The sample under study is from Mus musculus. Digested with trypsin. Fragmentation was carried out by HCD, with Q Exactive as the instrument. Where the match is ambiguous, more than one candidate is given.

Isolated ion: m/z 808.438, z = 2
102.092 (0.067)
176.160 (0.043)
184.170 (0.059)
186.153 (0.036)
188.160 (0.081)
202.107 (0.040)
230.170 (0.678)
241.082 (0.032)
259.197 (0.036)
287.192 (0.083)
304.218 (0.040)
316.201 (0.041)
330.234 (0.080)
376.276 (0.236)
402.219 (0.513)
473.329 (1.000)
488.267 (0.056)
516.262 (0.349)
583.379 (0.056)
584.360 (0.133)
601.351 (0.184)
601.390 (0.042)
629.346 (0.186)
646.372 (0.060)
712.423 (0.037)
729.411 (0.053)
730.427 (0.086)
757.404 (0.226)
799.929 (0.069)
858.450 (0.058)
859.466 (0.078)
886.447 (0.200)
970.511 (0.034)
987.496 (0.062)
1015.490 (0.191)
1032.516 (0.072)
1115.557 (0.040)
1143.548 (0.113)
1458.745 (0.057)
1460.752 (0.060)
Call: [TMT6plex]-GDNLQEEQPK[TMT6plex]
Assignment confidence: 0.99
Elemental formula: C63[13C]8H116N16[15N]2O24
Calculated mass: 1614.8619 Da
Explained intensity: 86%
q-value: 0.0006
Protein's organism: Mus musculus
Observed mass: 1614.861 Da
Order not fixed by the main ion series: none
Annotated peaks:
230.170: cleaved tag
259.197: a1
287.192: b1
376.276: y1
402.219: b2
473.329: y2
488.267: a3
516.262: b3
583.379: y3-H2O
584.360: y3-NH3
601.351: a4
601.390: y3
629.346: b4
712.423: y4-H2O
729.411: a5
730.427: y4
757.404: b5
799.929: parent-NH3++
858.450: a6
859.466: y5
886.447: b6
970.511: y6-NH3
987.496: a7
1015.490: b7
1115.557: a8
1143.548: b8